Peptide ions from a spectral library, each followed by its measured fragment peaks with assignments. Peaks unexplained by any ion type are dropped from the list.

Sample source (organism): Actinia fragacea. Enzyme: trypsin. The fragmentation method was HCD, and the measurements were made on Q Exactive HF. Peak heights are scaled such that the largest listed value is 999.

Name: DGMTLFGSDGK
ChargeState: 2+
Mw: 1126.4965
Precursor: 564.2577
mz: [104.0533,120.0811,129.1025,130.0864,145.0610,147.1129,173.0559,186.1236,187.1076,187.1443,197.1287,204.1344,205.0975,215.0849,215.1391,233.0958,233.1646,261.1595,304.0963,319.1613,387.1329,405.1434,406.1927,407.1581,445.2035,463.2143,500.2169,555.2530,592.2709,610.2827,723.3667,806.4017,824.4140]
rel: [999,260,307,109,66,212,116,60,51,148,163,291,66,55,131,84,49,47,168,134,209,123,131,93,60,473,60,56,69,881,384,38,518]
ann: ["M immonium","F immonium","y1-H2O","y1-NH3","a2","y1","b2","y2-H2O","y2-NH3","int. TL-CO","int. TL-H2O","y2","int. FG","int. MT-H2O","int. TL","int. MT","int. LF-CO","int. LF","b3","y3","b4-H2O","b4","y4","int. FGSD","y5-H2O","y5","b5-H2O","prec-H2O 2+","y6-H2O","y6","y7","y8-H2O","y8"]
Assignment confidence: 99%

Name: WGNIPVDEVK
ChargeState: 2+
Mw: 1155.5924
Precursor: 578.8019
mz: [102.0549,129.1018,130.0859,147.1122,159.0910,169.1327,183.1487,197.1273,200.1384,201.1222,211.1433,228.1337,229.1173,244.1069,245.0760,246.1802,285.1541,312.1539,330.1551,341.1229,344.1434,357.2120,358.1493,375.2222,441.1958,454.2058,490.2480,540.2632,589.3146,668.3553,686.3683,799.4505,913.4950,953.4852,970.5136]
rel: [56,268,109,183,719,67,27,80,117,62,29,43,33,179,47,120,31,131,28,232,64,58,429,61,341,62,135,144,44,40,999,91,67,33,183]
ann: ["E immonium","y1-H2O","y1-NH3","y1","W immonium","int. PV-CO","int. IP-CO","int. PV","int. NI-CO","int. EV-CO","int. IP","int. NI","int. EV","b2","int. DE","y2","int. GNI","int. PVD","a3","b3-NH3","int. VDE","y3-H2O","b3","y3","int. PVDE","b4-NH3","y4","int. PVDEV","y5","y6-H2O","y6","y7","y8","y9-NH3","y9"]
Assignment confidence: 99%

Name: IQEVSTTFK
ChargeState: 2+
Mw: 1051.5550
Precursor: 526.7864
mz: [101.0716,102.0556,120.0812,129.1026,130.0867,147.1131,225.1236,242.1504,294.1815,395.2296,461.2392,496.2772,518.2755,583.3100,682.3777,741.3804,759.3870,793.4073,811.4197,922.4504,939.4780]
rel: [203,371,723,999,269,470,130,210,120,104,177,78,79,206,121,90,151,72,395,131,84]
ann: ["Q immonium","E immonium","F immonium","y1-H2O","y1-NH3","y1","b2-NH3","b2","y2","y3","y8-H2O 2+","y4","prec-NH3 2+","y5","y6","b7-H2O","b7","y7-H2O","y7","y8-NH3","y8"]
Assignment confidence: 99%

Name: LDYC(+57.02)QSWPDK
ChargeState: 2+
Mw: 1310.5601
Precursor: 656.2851
mz: [101.0708,129.1018,130.0858,133.0426,136.0751,147.1121,159.0909,201.1222,229.1174,262.1384,341.1805,359.1905,376.1258,392.1786,460.6972,542.2280,545.2687,632.3008,742.3438,743.3301,760.3569,920.3873,1083.4484,1198.4766]
rel: [83,235,97,84,919,267,71,239,366,151,94,999,66,67,55,43,161,169,46,142,184,312,220,253]
ann: ["Q immonium","y1-H2O","y1-NH3","C(cam) immonium","Y immonium","y1","W immonium","a2","b2","y2","y3-H2O","y3","int. C(+57.02)QS","b3","y7 2+","y8 2+","y4","y5","y6-H2O","y6-NH3","y6","y7","y8","y9"]
Assignment confidence: 99%